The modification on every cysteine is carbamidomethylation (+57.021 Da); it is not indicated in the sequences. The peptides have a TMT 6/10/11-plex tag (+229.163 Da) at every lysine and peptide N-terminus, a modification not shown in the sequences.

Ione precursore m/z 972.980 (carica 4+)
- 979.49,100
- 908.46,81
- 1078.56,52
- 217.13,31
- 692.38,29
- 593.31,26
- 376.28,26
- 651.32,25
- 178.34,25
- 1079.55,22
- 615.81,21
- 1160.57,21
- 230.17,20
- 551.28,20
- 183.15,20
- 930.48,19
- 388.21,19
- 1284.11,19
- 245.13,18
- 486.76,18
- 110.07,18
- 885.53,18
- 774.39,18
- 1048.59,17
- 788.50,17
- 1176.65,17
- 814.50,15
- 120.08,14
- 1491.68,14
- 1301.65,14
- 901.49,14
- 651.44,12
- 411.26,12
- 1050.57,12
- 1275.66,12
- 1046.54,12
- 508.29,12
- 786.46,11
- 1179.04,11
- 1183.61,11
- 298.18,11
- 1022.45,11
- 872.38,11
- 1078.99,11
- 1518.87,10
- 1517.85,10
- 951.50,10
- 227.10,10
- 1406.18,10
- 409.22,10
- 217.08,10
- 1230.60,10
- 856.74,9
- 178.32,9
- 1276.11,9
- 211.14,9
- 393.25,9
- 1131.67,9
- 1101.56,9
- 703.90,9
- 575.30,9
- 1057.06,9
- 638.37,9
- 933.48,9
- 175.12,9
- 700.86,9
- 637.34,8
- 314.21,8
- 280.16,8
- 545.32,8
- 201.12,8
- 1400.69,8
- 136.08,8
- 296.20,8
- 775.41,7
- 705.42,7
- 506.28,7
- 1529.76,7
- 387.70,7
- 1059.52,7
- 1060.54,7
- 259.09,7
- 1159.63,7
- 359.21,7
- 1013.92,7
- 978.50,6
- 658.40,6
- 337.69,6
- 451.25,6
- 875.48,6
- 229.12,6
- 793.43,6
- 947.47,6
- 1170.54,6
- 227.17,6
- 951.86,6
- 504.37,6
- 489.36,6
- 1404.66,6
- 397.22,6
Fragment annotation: b7 = 979.49, b6 = 908.46, b8 = 1078.56, b4 = 692.38, b3 = 593.31, y10 = 1160.57, cleaved tag = 230.17, int. PI-CO = 183.15, y8 = 930.48, y22^2+ = 1284.11, y2-NH3 = 245.13, imm H = 110.07, y6 = 774.39, imm F = 120.08, y13 = 1491.68, int. PISL = 411.26, a8 = 1050.57, y4 = 508.29, y20^2+ = 1179.04, int. PIS = 298.18, y17^2+ = 1022.45, y15^2+ = 872.38, y18^2+ = 1078.99, a7 = 951.50, y24^2+ = 1406.18, y3 = 409.22, int. TD = 217.08, int. PI = 211.14, b3-H2O = 575.30, y1 = 175.12, y5 = 637.34, int. ISL = 314.21, int. PIS-H2O = 280.16, int. VT = 201.12, int. ISL-H2O = 296.20, b5-H2O = 775.41, b2 = 506.28, y6^2+ = 387.70, y9 = 1059.52, b8-H2O = 1060.54, b1 = 359.21, y17-NH3^2+ = 1013.92, int. EV = 229.12, b5 = 793.43, y20-NH3^2+ = 1170.54, int. LI = 227.17, y12 = 1404.66
Best hit: EFSVTDAVPFPISLIWNHDSEDTEGVHEVFSR, probability 0.99
Mods: only the fixed ones
Calculated monoisotopic mass: 3887.8845 Da
Bonds covered: 23 of 31
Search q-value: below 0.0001
Source protein: Heat shock protein 105 kDa (HSPH1, Q92598)

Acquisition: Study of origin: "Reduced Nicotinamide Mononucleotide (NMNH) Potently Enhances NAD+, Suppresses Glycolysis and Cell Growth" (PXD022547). organism=Homo sapiens. Sample conditions: material: cultured cells. The enzyme used for digestion was trypsin. Fragmentation: HCD; instrument: Orbitrap Fusion Lumos.